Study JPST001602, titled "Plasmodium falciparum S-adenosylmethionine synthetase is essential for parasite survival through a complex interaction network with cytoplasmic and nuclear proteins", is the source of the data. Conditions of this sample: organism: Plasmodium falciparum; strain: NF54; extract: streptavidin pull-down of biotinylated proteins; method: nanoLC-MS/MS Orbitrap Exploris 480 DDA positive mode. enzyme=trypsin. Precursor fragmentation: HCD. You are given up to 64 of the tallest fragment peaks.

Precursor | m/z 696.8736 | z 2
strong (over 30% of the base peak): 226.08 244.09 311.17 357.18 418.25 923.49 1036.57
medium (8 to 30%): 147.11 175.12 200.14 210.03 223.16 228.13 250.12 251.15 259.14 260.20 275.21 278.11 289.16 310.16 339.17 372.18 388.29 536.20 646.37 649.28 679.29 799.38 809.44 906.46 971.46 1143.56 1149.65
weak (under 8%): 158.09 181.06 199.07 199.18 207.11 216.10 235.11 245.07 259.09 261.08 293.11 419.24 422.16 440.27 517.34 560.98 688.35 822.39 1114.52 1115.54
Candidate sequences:
  ENIINYEEIKK - near certain
Elemental formula: C62H101N15O21
Monoisotopic mass: 1391.7296 Da
Matched intensity: 60%
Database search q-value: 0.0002
Neutral mass: 1391.733 Da
Order taken from the database: E1-N2, Y6-E7
Marked peaks:
ion	m/z
y(1)	147.11
int NI-CO	200.14
a(2)	216.10
b(2)-H2O	226.08
int NI	228.13
b(2)	244.09
int NY-CO	250.12
int EE	259.09
y(2)	275.21
int NY	278.11
int YE	293.11
b(3)-H2O	339.17
b(3)	357.18
y(3)	388.29
int YEE	422.16
y(4)	517.34
int NYEE	536.20
precursor-NH3++	688.35
y(6)	809.44
y(7)-NH3	906.46
y(7)	923.49
y(8)	1036.57
y(9)	1149.65